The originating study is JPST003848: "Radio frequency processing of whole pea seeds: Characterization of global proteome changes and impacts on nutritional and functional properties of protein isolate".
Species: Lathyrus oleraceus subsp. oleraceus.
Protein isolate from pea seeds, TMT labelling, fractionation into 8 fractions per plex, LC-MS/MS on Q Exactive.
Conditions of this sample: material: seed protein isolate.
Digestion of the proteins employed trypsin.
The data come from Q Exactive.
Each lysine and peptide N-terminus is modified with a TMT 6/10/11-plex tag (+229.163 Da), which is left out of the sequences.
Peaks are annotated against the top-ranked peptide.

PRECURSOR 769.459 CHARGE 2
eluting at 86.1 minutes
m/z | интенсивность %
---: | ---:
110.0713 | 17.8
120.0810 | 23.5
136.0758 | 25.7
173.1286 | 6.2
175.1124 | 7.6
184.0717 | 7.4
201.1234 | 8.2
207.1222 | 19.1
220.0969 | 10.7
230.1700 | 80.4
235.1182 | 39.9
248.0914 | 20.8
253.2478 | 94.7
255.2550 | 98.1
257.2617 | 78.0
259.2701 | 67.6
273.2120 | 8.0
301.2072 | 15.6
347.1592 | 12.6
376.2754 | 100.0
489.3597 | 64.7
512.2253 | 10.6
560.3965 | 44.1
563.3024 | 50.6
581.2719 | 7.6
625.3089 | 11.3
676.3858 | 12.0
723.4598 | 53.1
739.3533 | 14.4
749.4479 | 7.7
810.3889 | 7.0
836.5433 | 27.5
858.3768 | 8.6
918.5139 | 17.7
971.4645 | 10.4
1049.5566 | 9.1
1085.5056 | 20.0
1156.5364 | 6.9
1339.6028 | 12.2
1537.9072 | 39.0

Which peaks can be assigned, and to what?
376.2754 (y1) | 489.3597 (y2) | 749.4479 (y4) | 301.2072 (b1) | 563.3024 (b3) | 676.3858 (b4) | 918.5139 (b6) | 1049.5566 (b7) | 273.2120 (a1) | 1537.9072 (prec) | 120.0810 (imm F) | 230.1700 (cleaved tag)

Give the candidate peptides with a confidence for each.
AFDLLEMIK (confidence 0.99)

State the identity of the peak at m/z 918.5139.
m/z 918.5139 represents b6, namely the first 6 residues (AFDLLE), charge 1+.

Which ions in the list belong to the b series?
b1, b3, b4, b6 and b7.

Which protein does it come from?
PP2A regulatory subunit TAP46 (KIW84_052367, A0A9D5AET3, Pisum sativum), residues 204 to 212.

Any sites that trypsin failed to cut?
No site was missed.